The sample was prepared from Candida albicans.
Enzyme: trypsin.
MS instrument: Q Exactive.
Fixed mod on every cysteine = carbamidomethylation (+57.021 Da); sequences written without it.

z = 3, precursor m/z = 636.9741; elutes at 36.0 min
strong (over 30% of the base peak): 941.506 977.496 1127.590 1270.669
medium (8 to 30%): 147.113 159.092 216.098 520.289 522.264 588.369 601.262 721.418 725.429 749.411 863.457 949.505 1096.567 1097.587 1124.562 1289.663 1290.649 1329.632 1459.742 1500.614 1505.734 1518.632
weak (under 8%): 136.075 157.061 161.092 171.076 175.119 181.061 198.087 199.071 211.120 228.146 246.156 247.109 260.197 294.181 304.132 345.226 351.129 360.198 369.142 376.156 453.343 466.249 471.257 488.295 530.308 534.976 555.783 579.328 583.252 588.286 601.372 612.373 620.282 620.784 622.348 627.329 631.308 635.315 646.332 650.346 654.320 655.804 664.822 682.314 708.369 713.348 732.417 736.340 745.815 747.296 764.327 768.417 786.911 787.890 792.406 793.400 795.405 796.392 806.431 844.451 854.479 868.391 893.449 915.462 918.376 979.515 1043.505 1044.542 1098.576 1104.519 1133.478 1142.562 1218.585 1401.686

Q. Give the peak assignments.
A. 1127.590 [y9], 941.506 [y8], 147.113 [y1], 1518.632 [b13-H2O], 588.369 [y5], 601.262 [b6-H2O], 725.429 [y6], 159.092 [imm W], 216.098 [b2], 1505.734 [y12], 1290.649 [y10], 764.327 [b7-H2O], 260.197 [y2], 1401.686 [y11-NH3], 854.479 [y7], 136.075 [imm Y], 199.071 [b2-NH3], 198.087 [b2-H2O], 471.257 [y8^2], 787.890 [y13-H2O^2], 555.783 [y9-NH3^2]

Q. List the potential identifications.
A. QSTSSQYWSEHSQIIK (confidence 99%)
Probable co-eluting peptide: ARQFFVGGNFK (2+, m/z 635.84): 228.146 [b2], 294.181 [y2], 522.264 [y5], 650.346 [b5], 749.411 [b6], 806.431 [b7], 863.457 [b8], 977.496 [b9], 1124.562 [b10]